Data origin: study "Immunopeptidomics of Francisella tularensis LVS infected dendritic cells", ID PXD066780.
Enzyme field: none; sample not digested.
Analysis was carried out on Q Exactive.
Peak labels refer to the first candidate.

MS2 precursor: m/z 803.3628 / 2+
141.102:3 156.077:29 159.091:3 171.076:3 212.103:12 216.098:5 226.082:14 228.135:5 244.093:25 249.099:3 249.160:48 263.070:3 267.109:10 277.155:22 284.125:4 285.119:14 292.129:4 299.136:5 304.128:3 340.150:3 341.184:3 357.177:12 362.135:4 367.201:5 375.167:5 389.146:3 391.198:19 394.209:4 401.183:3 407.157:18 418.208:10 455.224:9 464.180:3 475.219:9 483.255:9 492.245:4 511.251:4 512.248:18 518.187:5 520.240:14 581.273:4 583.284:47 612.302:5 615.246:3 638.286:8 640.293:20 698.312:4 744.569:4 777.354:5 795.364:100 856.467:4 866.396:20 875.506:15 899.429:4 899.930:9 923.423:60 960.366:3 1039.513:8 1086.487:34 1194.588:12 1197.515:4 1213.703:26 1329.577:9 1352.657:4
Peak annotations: y1 156.077 | y2 285.119 | y4 455.224 | y5 512.248 | y6 583.284 | y7 698.312 | y8 795.364 | y9 866.396 | y10 923.423 | y11 1086.487 | y13 1329.577 | b2 277.155 | b3 391.198 | b4 520.240 | y2-H2O 267.109 | y8-H2O 777.354 | y12-H2O 1197.515 | a2 249.160 | a4 492.245 | int NE-CO 216.098 | int NE-H2O 226.082 | int LN 228.135 | int NE 244.093 | int APD 284.125 | int YGA 292.129 | int LNE 357.177 | int NEY-H2O 389.146 | int NEY 407.157 | int NEYG 464.180 | int PDAGGL 511.251
Rank 1: YLNEYGAPDAGGLEH [99%]
Mods: none | Formula: C71H100N18O25 | Calculated mass: 1604.7107 Da | Species: Mus musculus | Neutral mass: 1604.711 Da | Order not fixed by the main ion series: Y1-L2, G12-L13